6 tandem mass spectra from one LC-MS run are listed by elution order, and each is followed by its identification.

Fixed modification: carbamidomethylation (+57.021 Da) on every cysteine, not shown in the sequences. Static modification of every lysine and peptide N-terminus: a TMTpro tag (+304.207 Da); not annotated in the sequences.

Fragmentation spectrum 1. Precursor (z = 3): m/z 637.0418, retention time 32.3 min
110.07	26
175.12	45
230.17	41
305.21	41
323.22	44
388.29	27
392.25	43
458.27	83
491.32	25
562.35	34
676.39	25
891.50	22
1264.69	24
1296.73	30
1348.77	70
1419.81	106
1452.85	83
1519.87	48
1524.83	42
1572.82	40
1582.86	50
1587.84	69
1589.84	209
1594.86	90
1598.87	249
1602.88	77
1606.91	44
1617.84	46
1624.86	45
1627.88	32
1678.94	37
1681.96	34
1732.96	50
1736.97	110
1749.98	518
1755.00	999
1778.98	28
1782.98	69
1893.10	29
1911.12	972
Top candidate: SVAGGSQQKPVSR
Estimated probability: 0.90
Calculated mass: 1908.1038 Da
Neutral mass: 1908.104 Da
Order taken from the database: S6-K9, P10-S12
Fragment annotation: {"y1+": 175.12, "y4+": 458.27, "b1+": 392.25, "b2+": 491.32, "b3+": 562.35, "b5+": 676.39, "whole tag": 305.21}

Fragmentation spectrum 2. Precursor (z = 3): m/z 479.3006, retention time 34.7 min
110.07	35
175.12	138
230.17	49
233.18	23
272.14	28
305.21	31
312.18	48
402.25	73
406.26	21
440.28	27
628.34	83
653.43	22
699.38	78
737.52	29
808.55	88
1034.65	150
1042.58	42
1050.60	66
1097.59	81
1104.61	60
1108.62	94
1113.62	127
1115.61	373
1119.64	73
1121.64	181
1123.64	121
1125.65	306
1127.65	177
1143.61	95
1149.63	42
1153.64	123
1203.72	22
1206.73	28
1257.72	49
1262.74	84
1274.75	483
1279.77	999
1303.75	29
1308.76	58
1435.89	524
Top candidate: KAPEINR
Estimated probability: 0.90
Calculated mass: 1434.8804 Da
Neutral mass: 1434.880 Da
Order taken from the database: P3-E4, I5-N6
Fragment annotation: {"y1+": 175.12, "y3+": 402.25, "y5+": 628.34, "y6+": 699.38, "b1+": 737.52, "b2+": 808.55, "b4+": 1034.65, "y2-NH3+": 272.14, "precursor+": 1435.89, "whole tag": 305.21}

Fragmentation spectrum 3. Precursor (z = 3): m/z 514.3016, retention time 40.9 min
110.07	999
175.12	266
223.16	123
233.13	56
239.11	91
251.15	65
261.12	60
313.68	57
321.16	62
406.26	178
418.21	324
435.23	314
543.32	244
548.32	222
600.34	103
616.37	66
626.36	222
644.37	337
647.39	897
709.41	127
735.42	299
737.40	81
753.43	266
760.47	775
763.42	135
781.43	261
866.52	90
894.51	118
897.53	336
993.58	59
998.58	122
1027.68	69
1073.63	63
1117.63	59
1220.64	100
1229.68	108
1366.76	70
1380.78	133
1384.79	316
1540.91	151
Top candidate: THTHIVIPYR
Estimated probability: 0.99
Calculated mass: 1539.8846 Da
Neutral mass: 1539.883 Da
Order taken from the database: P8-Y9
Fragment annotation: {"y1+": 175.12, "y3+": 435.23, "y4+": 548.32, "y5+": 647.39, "y6+": 760.47, "y7+": 897.53, "y8+": 998.58, "b1+": 406.26, "b2+": 543.32, "b3+": 644.37, "b4+": 781.43, "b5+": 894.51, "b6+": 993.58, "y2-NH3+": 321.16, "y3-NH3+": 418.21, "y9-H2O+": 1117.63, "b3-H2O+": 626.36, "b3-H2O++": 313.68, "b4-H2O+": 763.42, "a3+": 616.37, "a4+": 753.43, "a5+": 866.52, "HI-CO internal": 223.16, "PY-CO internal": 233.13, "HT internal": 239.11, "HI internal": 251.15, "PY internal": 261.12, "Imm-H": 110.07}

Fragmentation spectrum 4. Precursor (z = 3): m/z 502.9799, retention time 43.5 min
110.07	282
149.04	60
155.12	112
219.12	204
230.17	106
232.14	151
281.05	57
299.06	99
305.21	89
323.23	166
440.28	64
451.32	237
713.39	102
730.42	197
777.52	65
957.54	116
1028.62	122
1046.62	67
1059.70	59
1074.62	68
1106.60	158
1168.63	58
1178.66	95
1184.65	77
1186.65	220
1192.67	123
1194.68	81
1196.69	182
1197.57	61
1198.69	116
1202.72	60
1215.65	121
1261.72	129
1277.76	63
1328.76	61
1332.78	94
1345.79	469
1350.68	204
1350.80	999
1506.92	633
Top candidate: RPGDLNVK
Estimated probability: 0.90
Calculated mass: 1505.9175 Da
Neutral mass: 1505.918 Da
Order taken from the database: P2-D4, L5-N6
Fragment annotation: {"y1+": 451.32, "y4+": 777.52, "y7+": 1046.62, "b4+": 730.42, "b6+": 957.54, "b4-NH3+": 713.39, "precursor+": 1506.92, "whole tag": 305.21}

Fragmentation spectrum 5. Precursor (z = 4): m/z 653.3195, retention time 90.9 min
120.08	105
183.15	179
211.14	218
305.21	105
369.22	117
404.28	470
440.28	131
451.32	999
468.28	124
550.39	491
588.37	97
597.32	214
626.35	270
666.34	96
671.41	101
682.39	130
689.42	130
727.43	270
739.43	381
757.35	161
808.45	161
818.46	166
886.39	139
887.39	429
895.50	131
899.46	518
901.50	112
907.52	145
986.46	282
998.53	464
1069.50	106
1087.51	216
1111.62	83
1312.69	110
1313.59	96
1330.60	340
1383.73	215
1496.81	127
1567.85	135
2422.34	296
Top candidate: YECEVTNELEDDAGMVK
Estimated probability: 0.90
Calculated mass: 2609.2486 Da
Neutral mass: 2609.249 Da
Order taken from the database: V5-M15
Fragment annotation: {"y1+": 451.32, "y2+": 550.39, "b1+": 468.28, "b2+": 597.32, "b3+": 757.35, "b4+": 886.39, "a1+": 440.28, "whole tag": 305.21}

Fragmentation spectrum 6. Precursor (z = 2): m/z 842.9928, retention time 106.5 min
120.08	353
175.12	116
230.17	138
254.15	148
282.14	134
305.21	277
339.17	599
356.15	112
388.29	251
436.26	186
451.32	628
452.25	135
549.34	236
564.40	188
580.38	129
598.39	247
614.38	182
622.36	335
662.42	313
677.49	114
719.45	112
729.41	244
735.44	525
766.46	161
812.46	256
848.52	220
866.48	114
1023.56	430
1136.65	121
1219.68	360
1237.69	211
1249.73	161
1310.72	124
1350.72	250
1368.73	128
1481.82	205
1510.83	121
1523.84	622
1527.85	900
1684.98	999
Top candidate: MLLPSGSLFFLR
Estimated probability: 0.90
Calculated mass: 1683.9707 Da
Neutral mass: 1683.971 Da
Order taken from the database: P4-L11
Fragment annotation: {"y1+": 175.12, "y9+": 1023.56, "y10+": 1136.65, "y11+": 1249.73, "b1+": 436.26, "b2+": 549.34, "b3+": 662.42, "precursor+": 1684.98, "Imm-F": 120.08, "whole tag": 305.21}

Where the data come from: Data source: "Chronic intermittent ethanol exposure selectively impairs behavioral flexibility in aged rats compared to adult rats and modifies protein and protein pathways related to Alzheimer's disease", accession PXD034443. The material is from Rattus norvegicus. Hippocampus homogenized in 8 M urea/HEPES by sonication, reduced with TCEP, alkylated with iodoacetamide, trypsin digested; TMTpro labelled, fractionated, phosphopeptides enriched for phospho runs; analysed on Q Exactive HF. Conditions of this sample: material: hippocampus; time: young adult (8 weeks old at start); tmt mix: ethanol gavage and water gavage rats; fraction: 8. enzyme=trypsin. Instrument of acquisition: Q Exactive HF.